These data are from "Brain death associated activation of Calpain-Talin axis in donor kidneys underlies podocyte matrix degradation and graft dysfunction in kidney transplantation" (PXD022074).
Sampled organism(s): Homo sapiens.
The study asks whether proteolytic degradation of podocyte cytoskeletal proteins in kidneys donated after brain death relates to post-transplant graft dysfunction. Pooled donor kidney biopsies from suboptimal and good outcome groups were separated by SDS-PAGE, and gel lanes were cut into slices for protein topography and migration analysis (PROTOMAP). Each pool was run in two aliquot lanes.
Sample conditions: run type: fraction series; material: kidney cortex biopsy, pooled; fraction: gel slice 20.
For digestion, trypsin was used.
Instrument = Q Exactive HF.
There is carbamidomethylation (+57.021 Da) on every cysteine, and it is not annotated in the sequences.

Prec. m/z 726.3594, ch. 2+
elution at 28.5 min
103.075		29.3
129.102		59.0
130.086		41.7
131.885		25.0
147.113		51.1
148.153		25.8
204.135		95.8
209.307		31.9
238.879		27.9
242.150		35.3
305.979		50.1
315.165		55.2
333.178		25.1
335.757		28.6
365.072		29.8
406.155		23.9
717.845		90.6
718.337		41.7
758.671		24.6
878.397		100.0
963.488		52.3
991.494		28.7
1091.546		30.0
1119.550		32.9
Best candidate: REFTESQLQEGK (probable)
PTMs: none
Formula: C61H98N18O23
Theoretical neutral mass: 1450.7052 Da
Precursor error: -0.7 ppm
Matched intensity: 67%
Backbone bonds with an ion: 5 of 11
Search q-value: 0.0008
Source protein: Transgelin (TAGLN, Q01995)
Order not shown by the fragments: R1-Q7
Fragment ions: 147.113 (y1); 204.135 (y2); 333.178 (y3); 878.397 (b7); 991.494 (b8); 1119.550 (b9); 129.102 (y1-H2O); 130.086 (y1-NH3); 315.165 (y3-H2O); 963.488 (a8); 1091.546 (a9); 717.845 (precursor-NH3^2); 242.150 (internal-QL)